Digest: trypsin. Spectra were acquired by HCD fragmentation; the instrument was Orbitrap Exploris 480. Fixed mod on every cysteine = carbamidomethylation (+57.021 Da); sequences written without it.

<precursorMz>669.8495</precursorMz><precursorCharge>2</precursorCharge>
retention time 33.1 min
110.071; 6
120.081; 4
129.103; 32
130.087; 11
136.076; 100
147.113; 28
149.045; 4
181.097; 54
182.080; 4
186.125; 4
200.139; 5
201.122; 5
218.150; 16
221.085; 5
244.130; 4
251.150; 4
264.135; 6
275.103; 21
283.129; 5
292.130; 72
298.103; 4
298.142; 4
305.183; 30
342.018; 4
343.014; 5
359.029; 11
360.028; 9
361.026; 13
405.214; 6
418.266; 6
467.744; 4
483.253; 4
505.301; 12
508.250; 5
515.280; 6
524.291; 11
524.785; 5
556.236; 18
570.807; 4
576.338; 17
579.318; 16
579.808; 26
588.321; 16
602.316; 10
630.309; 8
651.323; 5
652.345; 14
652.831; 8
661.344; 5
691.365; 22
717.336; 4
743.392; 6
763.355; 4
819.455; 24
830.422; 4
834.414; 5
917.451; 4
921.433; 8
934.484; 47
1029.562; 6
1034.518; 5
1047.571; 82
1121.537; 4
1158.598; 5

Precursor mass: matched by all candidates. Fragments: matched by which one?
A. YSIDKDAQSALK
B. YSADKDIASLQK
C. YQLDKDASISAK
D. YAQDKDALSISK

Choose C, YQLDKDASISAK.

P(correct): 0.98
Annotation:
mz,ion
129.103,y1-H2O
130.087,y1-NH3
136.076,Imm-Y
147.113,y1
200.139,y2-H2O
201.122,y2-NH3
218.150,y2
244.130,int DK
264.135,a2
275.103,b2-NH3
292.130,b2
305.183,y3
405.214,b3
418.266,y4
467.744,y9++
505.301,y5
515.280,y10-H2O++
524.291,y10++
576.338,y6
579.318,y11-H2O++
579.808,y11-NH3++
588.321,y11++
661.344,p-NH3++
691.365,y7
763.355,b6
819.455,y8
834.414,b7
917.451,y9-NH3
921.433,b8
934.484,y9
1029.562,y10-H2O
1034.518,b9
1047.571,y10
1121.537,b10
1158.598,y11-NH3